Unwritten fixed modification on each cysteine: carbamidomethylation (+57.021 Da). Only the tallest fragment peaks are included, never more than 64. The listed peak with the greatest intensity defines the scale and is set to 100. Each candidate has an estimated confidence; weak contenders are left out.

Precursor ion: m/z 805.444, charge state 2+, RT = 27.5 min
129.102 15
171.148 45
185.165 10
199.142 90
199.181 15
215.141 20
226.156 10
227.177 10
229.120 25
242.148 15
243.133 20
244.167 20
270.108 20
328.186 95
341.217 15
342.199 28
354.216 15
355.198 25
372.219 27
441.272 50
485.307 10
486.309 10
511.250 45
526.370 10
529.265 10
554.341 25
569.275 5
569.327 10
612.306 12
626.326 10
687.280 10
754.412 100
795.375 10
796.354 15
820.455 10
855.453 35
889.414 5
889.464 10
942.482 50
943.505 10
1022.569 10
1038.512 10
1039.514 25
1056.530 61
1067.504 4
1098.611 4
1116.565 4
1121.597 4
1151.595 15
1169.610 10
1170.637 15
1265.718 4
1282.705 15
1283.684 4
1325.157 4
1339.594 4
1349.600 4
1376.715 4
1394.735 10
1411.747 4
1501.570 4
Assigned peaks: 754.412 = y7, 328.186 = b3, 199.142 = b2, 1056.530 = y10, 441.272 = b4, 942.482 = y9, 171.148 = a2, 511.250 = internal-PGDIQ, 855.453 = y8, 342.199 = internal-VEL, 372.219 = y3, 355.198 = y3-NH3, 229.120 = internal-VE, 1039.514 = y10-NH3, 243.133 = internal-EL, 244.167 = y2, 270.108 = internal-PGD, 129.102 = y1-H2O, 199.181 = internal-LI-CO, 242.148 = internal-IQ, 341.217 = internal-LIN, 1151.595 = y11-H2O, 1282.705 = y12, 1169.610 = y11, 226.156 = y2-H2O, 227.177 = internal-LI, 485.307 = y4, 1038.512 = y10-H2O, 1394.735 = y13-NH3, 1411.747 = y13
Matches:
#1 VVELINSTPGDIQPK [0.99]
Elemental formula: C71H120N18O24; Species: Cicer arietinum; Precursor neutral mass: 1608.873 Da; Residues the ladder does not order: P9-D11, P14-K15

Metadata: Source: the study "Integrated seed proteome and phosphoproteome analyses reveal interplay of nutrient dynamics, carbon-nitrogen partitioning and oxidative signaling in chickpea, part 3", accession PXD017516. The sample material stems from Cicer arietinum. Enzyme: trypsin. The instrument in this experiment was TripleTOF 6600.